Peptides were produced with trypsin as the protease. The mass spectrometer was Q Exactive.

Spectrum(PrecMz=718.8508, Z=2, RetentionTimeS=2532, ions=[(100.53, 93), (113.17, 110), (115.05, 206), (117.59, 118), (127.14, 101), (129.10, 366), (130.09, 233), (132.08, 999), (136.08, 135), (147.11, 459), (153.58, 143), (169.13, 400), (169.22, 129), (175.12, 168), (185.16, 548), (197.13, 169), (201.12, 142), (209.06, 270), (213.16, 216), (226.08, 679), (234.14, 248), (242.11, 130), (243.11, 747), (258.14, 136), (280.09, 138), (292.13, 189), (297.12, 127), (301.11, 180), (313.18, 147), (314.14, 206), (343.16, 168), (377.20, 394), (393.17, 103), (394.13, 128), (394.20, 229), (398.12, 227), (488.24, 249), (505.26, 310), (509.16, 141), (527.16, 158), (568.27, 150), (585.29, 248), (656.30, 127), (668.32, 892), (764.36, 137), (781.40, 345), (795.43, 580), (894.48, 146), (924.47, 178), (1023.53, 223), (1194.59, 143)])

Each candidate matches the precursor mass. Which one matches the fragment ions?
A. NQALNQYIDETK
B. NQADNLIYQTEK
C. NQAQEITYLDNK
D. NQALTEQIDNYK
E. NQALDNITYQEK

B.

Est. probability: 99%
Annotated peaks: 129.10: y1-H2O, 130.09: y1-NH3, 136.08: Imm-Y, 147.11: y1, 226.08: b2-NH3, 243.11: b2, 258.14: y2-H2O, 292.13: int. YQ, 297.12: b3-NH3, 301.11: int. ADN, 314.14: b3, 343.16: int. DNL, 377.20: y3, 393.17: int. YQT, 488.24: y4-NH3, 505.26: y4, 656.30: b6, 668.32: y5, 781.40: y6, 894.48: y7, 1194.59: y10